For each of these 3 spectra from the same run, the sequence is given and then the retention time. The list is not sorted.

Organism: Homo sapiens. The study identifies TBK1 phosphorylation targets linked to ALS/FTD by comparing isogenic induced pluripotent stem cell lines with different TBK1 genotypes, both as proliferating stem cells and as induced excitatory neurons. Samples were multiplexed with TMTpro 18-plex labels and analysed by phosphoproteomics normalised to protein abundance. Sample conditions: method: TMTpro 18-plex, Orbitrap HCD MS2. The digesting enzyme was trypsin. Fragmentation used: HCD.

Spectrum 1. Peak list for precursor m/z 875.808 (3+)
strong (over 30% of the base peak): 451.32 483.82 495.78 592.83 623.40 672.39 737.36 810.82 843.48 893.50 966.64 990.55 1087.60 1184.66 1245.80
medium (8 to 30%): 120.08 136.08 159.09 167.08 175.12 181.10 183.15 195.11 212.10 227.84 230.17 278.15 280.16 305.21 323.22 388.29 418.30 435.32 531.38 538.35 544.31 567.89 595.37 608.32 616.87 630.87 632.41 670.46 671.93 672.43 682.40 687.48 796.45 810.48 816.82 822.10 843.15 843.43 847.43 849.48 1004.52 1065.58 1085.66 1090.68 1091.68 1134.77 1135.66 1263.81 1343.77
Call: [TMTpro]-LLRPLS[Phospho]PVT[Phospho]PPPPNSGSK[TMTpro], high, 99%
Matched peaks: {"451.32": "y1", "538.35": "y2", "595.37": "y3", "682.40": "y4", "796.45": "y5", "893.50": "y6", "990.55": "y7", "495.78": "y7 2+", "1087.60": "y8", "544.31": "y8 2+", "1184.66": "y9", "592.83": "y9 2+", "418.30": "b1", "531.38": "b2", "687.48": "b3", "630.87": "b8 2+", "670.46": "b3-NH3", "966.64": "b6-H3PO4", "483.82": "b6-H3PO4 2+", "1343.77": "b9-H3PO4", "672.39": "b9-H3PO4 2+", "843.15": "p-H3PO4 3+", "195.11": "PP internal", "212.10": "PN internal", "305.21": "tag ion"}
Elution time: 174.4 minutes

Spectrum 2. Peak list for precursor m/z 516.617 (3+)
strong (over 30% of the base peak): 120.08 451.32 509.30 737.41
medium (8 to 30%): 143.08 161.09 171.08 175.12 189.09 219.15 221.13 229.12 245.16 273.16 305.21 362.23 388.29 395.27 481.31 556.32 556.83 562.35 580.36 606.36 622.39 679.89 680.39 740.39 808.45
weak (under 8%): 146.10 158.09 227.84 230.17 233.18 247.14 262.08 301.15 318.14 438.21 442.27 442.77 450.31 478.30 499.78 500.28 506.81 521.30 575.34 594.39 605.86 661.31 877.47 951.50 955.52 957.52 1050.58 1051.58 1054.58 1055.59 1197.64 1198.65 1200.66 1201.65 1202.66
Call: [TMTpro]-GFLDAC[Carbamidomethyl]EK[TMTpro], high, 99%
Matched peaks: {"451.32": "y1", "580.36": "y2", "740.39": "y3", "362.23": "b1", "509.30": "b2", "622.39": "b3", "737.41": "b4", "808.45": "b5", "562.35": "y2-H2O", "481.31": "a2", "594.39": "a3", "229.12": "LD internal", "120.08": "immonium F", "305.21": "tag ion"}
Elution time: 138.6 minutes

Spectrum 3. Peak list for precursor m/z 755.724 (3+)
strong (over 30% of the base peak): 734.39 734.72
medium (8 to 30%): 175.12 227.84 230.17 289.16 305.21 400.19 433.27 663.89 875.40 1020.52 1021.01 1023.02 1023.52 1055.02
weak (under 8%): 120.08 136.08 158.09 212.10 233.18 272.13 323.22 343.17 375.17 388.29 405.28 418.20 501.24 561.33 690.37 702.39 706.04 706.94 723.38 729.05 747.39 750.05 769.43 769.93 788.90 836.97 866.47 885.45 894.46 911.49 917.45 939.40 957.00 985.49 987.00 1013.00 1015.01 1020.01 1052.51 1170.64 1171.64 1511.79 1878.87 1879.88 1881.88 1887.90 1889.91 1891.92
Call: [TMTpro]-QQEGFK[TMTpro]PNYM[Oxidation]ENR, high, 99%
Matched peaks: {"175.12": "y1", "289.16": "y2", "418.20": "y3", "939.40": "y7", "433.27": "b1", "561.33": "b2", "690.37": "b3", "747.39": "b4", "894.46": "b5", "663.89": "b6 2+", "769.43": "b8 2+", "158.09": "y1-NH3", "272.13": "y2-NH3", "400.19": "y3-H2O", "501.24": "y4-CH4SO", "875.40": "y7-CH4SO", "1511.79": "y10-CH4SO", "405.28": "a1", "866.47": "a5", "734.39": "p-CH4SO 3+", "750.05": "p-NH3 3+", "375.17": "PNY internal", "120.08": "immonium F", "136.08": "immonium Y", "305.21": "tag ion", "769.93": "b8 2+ isotope"}
Elution time: 103.1 minutes